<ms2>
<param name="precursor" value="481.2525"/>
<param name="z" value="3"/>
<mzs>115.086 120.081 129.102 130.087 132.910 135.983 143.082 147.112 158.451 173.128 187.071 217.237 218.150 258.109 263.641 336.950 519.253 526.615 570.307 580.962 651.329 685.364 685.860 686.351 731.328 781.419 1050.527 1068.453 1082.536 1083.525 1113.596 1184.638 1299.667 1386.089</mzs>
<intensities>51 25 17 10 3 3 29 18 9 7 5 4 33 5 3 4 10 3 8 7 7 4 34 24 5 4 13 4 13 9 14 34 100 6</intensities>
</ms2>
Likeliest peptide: AADALRLPDWDAK, 0.99
Mods: none; Theoretical neutral mass: 1440.7361 Da; Backbone bonds with an ion: 8 of 12; Organism: Escherichia coli; Measured neutral mass: 1440.736 Da
Matched peaks: a(2) = 115.086, y(1)-H2O = 129.102, y(1)-NH3 = 130.087, b(2) = 143.082, y(1) = 147.112, internal AD = 187.071, y(2) = 218.150, b(3) = 258.109, y(4) = 519.253, y(12)++ = 685.860, y(6) = 731.328, y(9) = 1113.596, y(10) = 1184.638, y(11) = 1299.667

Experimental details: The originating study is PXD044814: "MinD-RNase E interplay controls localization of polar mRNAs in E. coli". Biological source: Escherichia coli. Conditions of this sample: strain: chi1488 (minicell-producing); material: minicells (cell poles); extract: anti-GFP pull-down of MS2-GFP-bound RNA, on-bead tryptic digest. The protease used was trypsin. Instrument used: Q Exactive Plus. The software merged each recognised isotope cluster into one peak at charge 1.